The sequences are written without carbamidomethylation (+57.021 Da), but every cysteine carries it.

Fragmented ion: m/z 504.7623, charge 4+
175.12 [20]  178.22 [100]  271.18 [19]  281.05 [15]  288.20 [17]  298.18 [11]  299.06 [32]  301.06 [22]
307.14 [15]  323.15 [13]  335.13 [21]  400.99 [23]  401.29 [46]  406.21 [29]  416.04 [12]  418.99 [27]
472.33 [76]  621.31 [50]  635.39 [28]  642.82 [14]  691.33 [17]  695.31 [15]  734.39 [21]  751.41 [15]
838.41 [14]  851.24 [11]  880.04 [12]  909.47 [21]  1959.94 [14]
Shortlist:
1. NAHLNALK[+114.0429]MNCYALIR (99%)
Modified residues: a diglycine remnant of ubiquitin on K8; Formula: C86H142N28O24S2; Monoisotopic mass: 2015.0193 Da; Species: Homo sapiens; Neutral mass: 2015.020 Da; Residues the ladder does not order: N1-H3, L4-A6, K8-M9, N10-C11
Peaks accounted for: {"175.12": "y1", "288.20": "y2", "401.29": "y3", "472.33": "y4", "635.39": "y5", "909.47": "y7", "323.15": "b3", "621.31": "b6", "734.39": "b7", "691.33": "b11²⁺", "271.18": "y2-NH3"}

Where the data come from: Sample from Homo sapiens. Enzyme used for proteolysis: trypsin. Instrument used: Orbitrap Fusion Lumos. Fragmentation used: HCD.